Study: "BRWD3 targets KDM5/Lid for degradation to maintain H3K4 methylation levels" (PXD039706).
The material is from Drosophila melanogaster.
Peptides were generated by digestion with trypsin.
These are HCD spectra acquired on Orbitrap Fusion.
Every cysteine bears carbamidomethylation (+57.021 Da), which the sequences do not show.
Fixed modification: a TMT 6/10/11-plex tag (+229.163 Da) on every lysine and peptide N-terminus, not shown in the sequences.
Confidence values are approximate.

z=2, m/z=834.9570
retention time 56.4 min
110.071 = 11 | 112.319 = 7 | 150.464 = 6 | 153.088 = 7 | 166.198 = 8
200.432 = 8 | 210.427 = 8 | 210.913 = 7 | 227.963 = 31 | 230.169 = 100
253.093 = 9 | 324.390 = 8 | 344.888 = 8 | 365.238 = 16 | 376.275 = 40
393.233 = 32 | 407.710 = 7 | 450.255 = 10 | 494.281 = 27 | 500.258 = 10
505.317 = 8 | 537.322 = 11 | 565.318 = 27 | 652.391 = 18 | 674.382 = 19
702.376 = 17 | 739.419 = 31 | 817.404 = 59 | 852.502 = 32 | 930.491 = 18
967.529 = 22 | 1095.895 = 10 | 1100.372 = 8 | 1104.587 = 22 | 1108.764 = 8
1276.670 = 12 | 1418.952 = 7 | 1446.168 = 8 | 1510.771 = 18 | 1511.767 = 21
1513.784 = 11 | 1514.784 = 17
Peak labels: y1+ +K (376.275); y2+ +E (505.317); y3+ +F (652.391); y4+ +S (739.419); y5+ +I (852.502); y6+ +D (967.529); y7+ +H (1104.587); y9+ +TA (1276.670); b1+ +Y (393.233); b2+ +T (494.281); b3+ +A (565.318); b4+ +H (702.376); b5+ +D (817.404); b6+ +I (930.491); b7-H2O++ (500.258); a1+ (365.238); a3+ (537.322); a4+ (674.382); int HD (253.093); imm. H (110.071); cleaved tag (230.169)
Plausible peptides:
* YTAHDISFEK	confident, 99%
Modified residues: only the fixed ones; Elemental formula: C71[13C]8H119N15[15N]2O22; Monoisotopic mass: 1667.8925 Da; Mass error: +4.2 ppm; Intensity explained: 71%; From protein: 60S ribosomal protein L27 (RpL27, Q9VBN5); Position in protein: 85-94; Protein's organism: Drosophila melanogaster; Stretches of unproven order: none